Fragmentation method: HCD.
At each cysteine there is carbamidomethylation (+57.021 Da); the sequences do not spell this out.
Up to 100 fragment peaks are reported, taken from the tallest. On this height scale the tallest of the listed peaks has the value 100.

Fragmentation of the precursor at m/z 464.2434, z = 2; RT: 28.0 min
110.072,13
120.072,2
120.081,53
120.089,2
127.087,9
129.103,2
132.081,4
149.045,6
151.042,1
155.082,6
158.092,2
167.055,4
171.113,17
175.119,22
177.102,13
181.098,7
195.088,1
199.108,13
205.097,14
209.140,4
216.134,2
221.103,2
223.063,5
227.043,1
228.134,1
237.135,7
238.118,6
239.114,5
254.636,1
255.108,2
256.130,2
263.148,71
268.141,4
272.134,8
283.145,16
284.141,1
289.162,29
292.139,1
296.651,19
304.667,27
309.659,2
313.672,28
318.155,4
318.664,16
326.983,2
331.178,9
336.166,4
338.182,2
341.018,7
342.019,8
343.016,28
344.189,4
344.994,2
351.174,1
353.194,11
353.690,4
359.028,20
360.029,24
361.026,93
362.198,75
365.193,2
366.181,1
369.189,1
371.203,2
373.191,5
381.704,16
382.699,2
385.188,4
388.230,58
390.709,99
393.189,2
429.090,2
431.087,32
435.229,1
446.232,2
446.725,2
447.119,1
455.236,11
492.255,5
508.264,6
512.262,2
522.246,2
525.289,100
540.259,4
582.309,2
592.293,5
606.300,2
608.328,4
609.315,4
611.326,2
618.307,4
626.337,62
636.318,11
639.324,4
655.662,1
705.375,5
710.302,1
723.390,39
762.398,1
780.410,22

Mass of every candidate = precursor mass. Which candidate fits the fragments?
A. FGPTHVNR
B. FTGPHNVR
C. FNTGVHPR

A, i.e. FGPTHVNR. b and y ion matches: 14 for A, 7 for B and 3 for C.

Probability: 99%
Annotation: y4 at 525.289, y7++ at 390.709, y6++ at 362.198, y4++ at 263.148, y5 at 626.337, y3 at 388.230, imm. F at 120.081, y6 at 723.390, y2 at 289.162, y5++ at 313.672, y5-H2O++ at 304.667, y1 at 175.119, y7 at 780.410, int. PT-CO at 171.113, y7-H2O++ at 381.704, b2 at 205.097, imm. H at 110.072, a2 at 177.102, int. PT at 199.108, y6-H2O++ at 353.194, p-H2O++ at 455.236, int. GP-CO at 127.087, y2-NH3 at 272.134, int. PT-H2O at 181.098, int. HV at 237.135, int. GP at 155.082, y4-NH3 at 508.264, int. GPT-H2O at 238.118, y6-H2O at 705.375, int. TH at 239.114, y5-H2O at 608.328, y5-NH3 at 609.315, b5 at 540.259, int. PTH-H2O at 318.155, int. HV-CO at 209.140, b6 at 639.324, b4-H2O at 385.188, int. PTH at 336.166, int. GPT at 256.130, int. TH-H2O at 221.103, y3-NH3 at 371.203, b5-H2O at 522.246, a5 at 512.262, int. GPTH at 393.189, int. THV at 338.182, y1-NH3 at 158.092, a6 at 611.326, b3-H2O at 284.141, y7-H2O at 762.398, y4-NH3++ at 254.636, int. HVN at 351.174